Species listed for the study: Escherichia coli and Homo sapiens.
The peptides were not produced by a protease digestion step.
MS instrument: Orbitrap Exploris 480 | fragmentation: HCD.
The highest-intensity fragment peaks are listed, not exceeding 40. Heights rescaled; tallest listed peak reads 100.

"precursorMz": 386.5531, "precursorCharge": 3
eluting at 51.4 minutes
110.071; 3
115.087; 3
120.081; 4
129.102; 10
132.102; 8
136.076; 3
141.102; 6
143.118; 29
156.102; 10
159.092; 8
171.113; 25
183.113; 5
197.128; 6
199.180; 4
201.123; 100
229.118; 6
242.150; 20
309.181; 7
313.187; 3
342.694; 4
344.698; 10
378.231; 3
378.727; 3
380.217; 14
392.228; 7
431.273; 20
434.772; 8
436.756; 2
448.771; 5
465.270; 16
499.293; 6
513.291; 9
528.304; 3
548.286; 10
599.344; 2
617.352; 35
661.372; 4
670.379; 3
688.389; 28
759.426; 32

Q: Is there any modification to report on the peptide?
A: No reportable modification.

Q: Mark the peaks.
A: 431.273 [y4], 617.352 [y5], 309.181 [y5^2+], 688.389 [y6], 344.698 [y6^2+], 759.426 [y7], 380.217 [y7^2+], 436.756 [y8^2+], 465.270 [y9^2+], 229.118 [b2], 201.123 [a2], 143.118 [IG-CO internal], 171.113 [IG internal], 242.150 [GLA internal], 313.187 [GLAA internal], 528.304 [WGRK internal], 159.092 [immonium W]

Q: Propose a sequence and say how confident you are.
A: DIGLAAWGRKA
Probability correct: 99%
Could also be: none

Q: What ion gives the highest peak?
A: The annotation at m/z 201.123 is a2, which stands for the first 2 residues (DI), charge 1+, minus CO.